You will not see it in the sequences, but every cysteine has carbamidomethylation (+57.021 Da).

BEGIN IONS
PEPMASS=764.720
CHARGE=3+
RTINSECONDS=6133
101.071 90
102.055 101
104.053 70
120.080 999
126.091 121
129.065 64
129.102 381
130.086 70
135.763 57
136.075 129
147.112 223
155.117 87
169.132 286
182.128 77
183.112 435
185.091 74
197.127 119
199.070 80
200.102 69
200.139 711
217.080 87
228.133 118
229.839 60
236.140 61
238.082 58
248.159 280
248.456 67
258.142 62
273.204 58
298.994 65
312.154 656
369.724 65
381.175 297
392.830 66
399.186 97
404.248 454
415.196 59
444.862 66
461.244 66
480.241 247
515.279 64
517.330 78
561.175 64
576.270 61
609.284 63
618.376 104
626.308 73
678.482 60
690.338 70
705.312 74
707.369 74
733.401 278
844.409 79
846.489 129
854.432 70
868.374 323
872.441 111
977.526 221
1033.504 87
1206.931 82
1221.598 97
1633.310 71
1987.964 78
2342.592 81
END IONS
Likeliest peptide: QVPVDSVFAQDEMIDTIGVTK, probability 0.99
Modifications: none; Calculated monoisotopic mass: 2291.1355 Da; Explained intensity: 64%; Cleavages seen: 12 of 20; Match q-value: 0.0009; Protein: 60S ribosomal protein L3, putative (bma-rpl-3, A0A158PYZ0); Protein positions: 238-258; Protein's organism: Brugia malayi; Order taken from the database: Q1-V2, P3-S6, V7-F8, A9-Q10, D11-E12, G18-V19
Identified fragments:
101.07 a1
102.06 immonium E
104.05 immonium M
120.08 immonium F
129.10 y1-H2O
130.09 y1-NH3
147.11 y1
169.13 int VP-CO
197.13 int VP
199.07 int DT-H2O
200.10 int AQ
200.14 a2
217.08 int DT
228.13 b2
248.16 y2
258.14 int GVT
312.15 int PVD
399.19 int PVDS
404.25 y4
517.33 y5
609.28 b6-NH3
618.38 y6
626.31 b6
707.37 b7-H2O
733.40 y7
846.49 y8
854.43 b8-H2O
872.44 b8
977.53 y9
1221.60 y11

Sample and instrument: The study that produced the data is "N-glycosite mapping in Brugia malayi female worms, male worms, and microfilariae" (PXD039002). Source species: Brugia malayi. Sample conditions: material: whole worms; time: adult female; treatment: PNGase F deglycosylation in 18O water; extract: total tryptic peptides (no enrichment). Proteolysis was carried out with trypsin. Fragmentation: HCD; instrument: Q Exactive.